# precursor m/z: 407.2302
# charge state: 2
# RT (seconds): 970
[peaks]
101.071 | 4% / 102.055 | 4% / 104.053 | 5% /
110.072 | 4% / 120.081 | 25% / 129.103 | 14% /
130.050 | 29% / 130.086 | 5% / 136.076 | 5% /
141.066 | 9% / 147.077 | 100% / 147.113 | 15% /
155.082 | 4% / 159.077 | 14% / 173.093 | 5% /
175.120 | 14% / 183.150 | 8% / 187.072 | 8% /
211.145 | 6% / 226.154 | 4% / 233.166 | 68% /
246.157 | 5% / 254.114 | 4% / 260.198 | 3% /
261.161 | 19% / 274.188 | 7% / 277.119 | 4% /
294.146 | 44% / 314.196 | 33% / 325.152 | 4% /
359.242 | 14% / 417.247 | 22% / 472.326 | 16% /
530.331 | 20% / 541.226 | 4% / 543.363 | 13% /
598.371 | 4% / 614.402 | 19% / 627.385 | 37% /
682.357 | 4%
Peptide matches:
* GEPLLER | fairly high, 90%
PTMs: none
Molecular formula: C35H60N10O12
Monoisotopic mass: 812.4392 Da
Precursor mass error: +8.1 ppm
Intensity explained: 24%
Backbone bonds with an ion: 4 of 6
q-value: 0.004
Protein match: RNA methyltransferase, TrmH family (DVU_2737, Q727W7)
Organism: Nitratidesulfovibrio vulgaris
Neutral mass: 812.446 Da
Peaks accounted for:
| m/z | ion |
|---|---|
| 627.385 | y5 |
| 314.196 | y5(2+) |
| 417.247 | y3 |
| 530.331 | y4 |
| 159.077 | a2 |
| 175.120 | y1 |
| 187.072 | b2 |
| 102.055 | immonium E |

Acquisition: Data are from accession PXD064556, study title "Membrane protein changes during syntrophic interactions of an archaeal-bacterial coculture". The study covers Nitratidesulfovibrio vulgaris str. Hildenborough and Methanococcus maripaludis S2. Experimental condition: material: whole cells; medium: CCMA medium, anaerobic, 37 °C; time: stationary phase. The protease here was trypsin. Data were collected with HCD fragmentation on Orbitrap Exploris 480.